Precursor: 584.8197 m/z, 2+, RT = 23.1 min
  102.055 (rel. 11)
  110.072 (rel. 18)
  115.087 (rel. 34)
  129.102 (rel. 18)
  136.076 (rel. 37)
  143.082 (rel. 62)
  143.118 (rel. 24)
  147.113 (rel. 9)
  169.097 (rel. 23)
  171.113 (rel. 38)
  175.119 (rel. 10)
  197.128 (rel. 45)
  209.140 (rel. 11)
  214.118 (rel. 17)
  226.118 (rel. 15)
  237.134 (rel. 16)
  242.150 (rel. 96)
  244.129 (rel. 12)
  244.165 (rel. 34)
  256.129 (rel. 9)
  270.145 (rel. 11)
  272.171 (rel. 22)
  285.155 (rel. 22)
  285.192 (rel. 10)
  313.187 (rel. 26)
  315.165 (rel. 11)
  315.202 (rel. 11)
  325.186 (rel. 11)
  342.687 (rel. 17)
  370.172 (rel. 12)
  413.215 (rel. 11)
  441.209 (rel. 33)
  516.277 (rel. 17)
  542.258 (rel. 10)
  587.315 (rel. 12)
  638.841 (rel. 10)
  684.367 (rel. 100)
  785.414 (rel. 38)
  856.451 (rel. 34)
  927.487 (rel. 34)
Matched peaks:
147.113	y_1+
244.165	y_2+
315.202	y_3+
516.277	y_5+
587.315	y_6+
684.367	y_7+
342.687	y_7++
785.414	y_8+
856.451	y_9+
927.487	y_10+
143.082	b_2+
242.150	b_3+
313.187	b_4+
129.102	y_1-H2O+
285.155	y_6-H2O++
115.087	a_2+
285.192	a_4+
143.118	int(AV-CO)
169.097	int(PA)
171.113	int(AV)
226.118	int(AAT-H2O)
244.129	int(AAT)
256.129	int(PAS)
270.145	int(ATP)
370.172	int(PASN)
441.209	int(PASNA)
Peptide: AAVAATPASNAPK, 99%
Calculated monoisotopic mass: 1167.6248 Da; Precursor error: +0.1 ppm; Explained intensity: 76%; Bond coverage: 10 of 12; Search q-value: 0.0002; Taxon: Synechococcus elongatus; Neutral mass: 1167.625 Da

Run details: The sample is from Synechococcus elongatus PCC 7942 = FACHB-805. Experimental condition: strain: PCC 7942; material: isolated thylakoid membranes; genotype: wild type; medium: BG11; treatment: growth light (40 µmol photons m-2 s-1); time: 14 days. Digestion: trypsin. These spectra were measured on Q Exactive.